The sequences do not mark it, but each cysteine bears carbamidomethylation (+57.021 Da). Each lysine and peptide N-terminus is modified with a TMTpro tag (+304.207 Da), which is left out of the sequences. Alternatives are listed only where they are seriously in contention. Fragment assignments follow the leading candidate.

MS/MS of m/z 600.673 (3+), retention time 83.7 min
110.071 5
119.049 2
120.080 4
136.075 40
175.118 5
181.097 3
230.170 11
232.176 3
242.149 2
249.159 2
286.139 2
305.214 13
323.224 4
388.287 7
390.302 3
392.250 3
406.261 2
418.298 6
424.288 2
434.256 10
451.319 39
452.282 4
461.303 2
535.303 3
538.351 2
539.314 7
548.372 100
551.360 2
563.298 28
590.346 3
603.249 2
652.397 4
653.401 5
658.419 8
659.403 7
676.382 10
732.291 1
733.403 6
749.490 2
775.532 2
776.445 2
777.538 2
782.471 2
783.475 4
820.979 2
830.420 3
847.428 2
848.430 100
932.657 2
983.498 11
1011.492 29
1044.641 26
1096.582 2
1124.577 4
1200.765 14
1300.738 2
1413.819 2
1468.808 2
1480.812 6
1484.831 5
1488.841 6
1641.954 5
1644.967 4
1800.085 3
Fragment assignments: y1 +K 451.32, y2 +P 548.37, b1 +E 434.26, b2 +E 563.30, b3 +L 676.38, b4 +G 733.40, b5 +D 848.43, b6 +Y 1011.49, b7 +L 1124.58, y3-H2O 658.42, y3-NH3 659.40, b5-H2O 830.42, a1 406.26, a2 535.30, a6 983.50, a7 1096.58, internal-LQ 242.15, internal-LGD 286.14, imm. Y 136.08, cleaved tag 305.21
Putative peptide: EELGDYLQPK
Est. probability: 99%
Modifications: only the fixed ones | Chemical formula: C69[13C]14H132N14[15N]4O25 | Share of listed intensity explained: 69% | Bond coverage: 9 of 9 | Taxon: Mus musculus

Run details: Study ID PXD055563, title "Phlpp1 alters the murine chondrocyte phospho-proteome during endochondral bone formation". Taxonomy: Mus musculus. Digest: trypsin. The spectra were recorded on Orbitrap Fusion Lumos.